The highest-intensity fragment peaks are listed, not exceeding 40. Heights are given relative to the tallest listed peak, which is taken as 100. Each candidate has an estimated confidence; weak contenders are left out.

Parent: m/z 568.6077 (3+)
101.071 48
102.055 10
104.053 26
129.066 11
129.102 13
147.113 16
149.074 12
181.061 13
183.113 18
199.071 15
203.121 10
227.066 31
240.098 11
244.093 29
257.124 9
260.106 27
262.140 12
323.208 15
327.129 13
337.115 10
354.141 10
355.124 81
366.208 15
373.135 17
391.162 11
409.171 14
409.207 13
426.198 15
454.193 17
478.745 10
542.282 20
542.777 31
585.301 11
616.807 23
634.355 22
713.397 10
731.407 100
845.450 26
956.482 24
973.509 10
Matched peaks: 147.113 -> y1, 262.140 -> y2, 409.207 -> y3, 634.355 -> y5, 731.407 -> y6, 366.208 -> y6++, 845.450 -> y7, 973.509 -> y8, 616.807 -> y10++, 373.135 -> b3, 129.102 -> y1-H2O, 713.397 -> y6-H2O, 956.482 -> y8-NH3, 478.745 -> y8-NH3++, 542.282 -> y9-H2O++, 542.777 -> y9-NH3++, 227.066 -> b2-H2O, 355.124 -> b3-H2O, 454.193 -> b4-H2O, 102.055 -> a1, 244.093 -> internal DQ, 257.124 -> internal QQ, 260.106 -> internal MQ, 323.208 -> internal PPK, 585.301 -> internal PPKFD, 101.071 -> imm(Q), 104.053 -> imm(M)
Ranking:
1) EDQVMQQNPPKFDK [99%]
Modifications: none | Error: +1.6 ppm | Cleavages seen: 9 of 13 | Source protein: Myosin-7 (MYH7, P12883) | Location: 73-86 | Organism: Homo sapiens | Residues whose order the peaks leave open: E1-Q3, M5-Q6, P10-K11

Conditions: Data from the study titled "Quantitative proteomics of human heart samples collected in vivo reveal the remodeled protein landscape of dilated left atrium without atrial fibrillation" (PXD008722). The sample material stems from Homo sapiens. Conditions of this sample: material: right atrium biopsy; clinical group: mitral valve regurgitation; fraction: 7. The protein sample was treated with trypsin for digestion. These are HCD spectra acquired on Q Exactive.